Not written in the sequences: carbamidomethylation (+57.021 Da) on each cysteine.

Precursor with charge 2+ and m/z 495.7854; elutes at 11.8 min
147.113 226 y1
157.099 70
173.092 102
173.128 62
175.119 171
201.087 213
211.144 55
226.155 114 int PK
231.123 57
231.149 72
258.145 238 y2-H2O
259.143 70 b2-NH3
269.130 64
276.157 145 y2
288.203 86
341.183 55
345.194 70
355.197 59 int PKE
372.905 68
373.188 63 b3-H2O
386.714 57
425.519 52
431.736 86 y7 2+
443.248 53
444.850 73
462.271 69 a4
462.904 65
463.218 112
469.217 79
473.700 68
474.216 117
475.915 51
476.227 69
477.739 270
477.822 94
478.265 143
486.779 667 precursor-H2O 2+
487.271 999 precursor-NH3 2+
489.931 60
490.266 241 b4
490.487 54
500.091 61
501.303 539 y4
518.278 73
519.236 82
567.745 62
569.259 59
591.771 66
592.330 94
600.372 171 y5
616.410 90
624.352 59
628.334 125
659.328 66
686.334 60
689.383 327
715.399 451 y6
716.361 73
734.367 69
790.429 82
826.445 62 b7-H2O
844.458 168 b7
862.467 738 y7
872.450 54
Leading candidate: KFDVPKEK
P(correct): 0.99
Modified residues: none; Formula: C46H75N11O13; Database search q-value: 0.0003; Source protein: Translation elongation factor 2 family protein, putative (TGME49_205470, S8F5K7); Protein positions: 346-353

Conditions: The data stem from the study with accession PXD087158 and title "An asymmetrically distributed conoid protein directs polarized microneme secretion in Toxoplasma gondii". In terms of species, the sample is from Toxoplasma gondii ME49. Recorded for this sample: extract: streptavidin enrichment of biotinylated proteins, in-gel tryptic digest. Peptides were generated by digestion with trypsin.